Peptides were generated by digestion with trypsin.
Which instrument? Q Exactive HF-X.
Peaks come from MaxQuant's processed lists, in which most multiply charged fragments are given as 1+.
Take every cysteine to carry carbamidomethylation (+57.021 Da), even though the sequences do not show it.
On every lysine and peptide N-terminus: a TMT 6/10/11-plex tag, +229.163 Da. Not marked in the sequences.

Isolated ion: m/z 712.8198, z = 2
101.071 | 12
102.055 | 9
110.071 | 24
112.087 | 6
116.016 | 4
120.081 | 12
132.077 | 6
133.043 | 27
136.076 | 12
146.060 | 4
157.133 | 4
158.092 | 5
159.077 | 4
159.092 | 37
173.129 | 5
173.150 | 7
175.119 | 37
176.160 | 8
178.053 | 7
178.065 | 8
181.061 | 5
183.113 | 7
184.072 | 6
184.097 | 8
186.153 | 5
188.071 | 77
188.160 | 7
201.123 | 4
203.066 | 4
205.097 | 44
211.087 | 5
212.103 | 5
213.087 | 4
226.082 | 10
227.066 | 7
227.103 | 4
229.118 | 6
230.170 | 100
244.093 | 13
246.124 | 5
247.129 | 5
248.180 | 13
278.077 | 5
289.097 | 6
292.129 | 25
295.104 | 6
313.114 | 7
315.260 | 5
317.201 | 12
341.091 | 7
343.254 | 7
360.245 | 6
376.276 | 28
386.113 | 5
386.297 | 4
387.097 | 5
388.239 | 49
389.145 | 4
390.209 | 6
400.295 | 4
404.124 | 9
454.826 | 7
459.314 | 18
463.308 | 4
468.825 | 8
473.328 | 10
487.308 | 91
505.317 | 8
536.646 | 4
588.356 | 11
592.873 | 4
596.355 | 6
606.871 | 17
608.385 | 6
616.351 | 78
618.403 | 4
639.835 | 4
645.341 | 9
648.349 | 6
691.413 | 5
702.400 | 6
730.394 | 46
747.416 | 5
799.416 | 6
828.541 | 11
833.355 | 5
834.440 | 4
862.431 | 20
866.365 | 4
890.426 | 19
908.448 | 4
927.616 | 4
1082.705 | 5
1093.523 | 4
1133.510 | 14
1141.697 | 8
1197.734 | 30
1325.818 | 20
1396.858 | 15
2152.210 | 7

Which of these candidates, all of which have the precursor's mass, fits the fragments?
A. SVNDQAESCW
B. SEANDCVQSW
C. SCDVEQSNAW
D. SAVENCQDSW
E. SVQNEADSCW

D, peptide SAVENCQDSW.

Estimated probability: 0.99
Identified fragments:
101.071	imm(Q)
102.055	imm(E)
133.043	imm(C(cam))
159.092	imm(W)
205.097	y1
230.170	tag ion
292.129	y2
317.201	b1
360.245	a2
386.113	internal ENC-H2O
388.239	b2
389.145	y3-H2O
404.124	internal ENC
459.314	a3
487.308	b3
588.356	a4
616.351	b4
702.400	a5
730.394	b5
862.431	a6
890.426	b6
1133.510	b8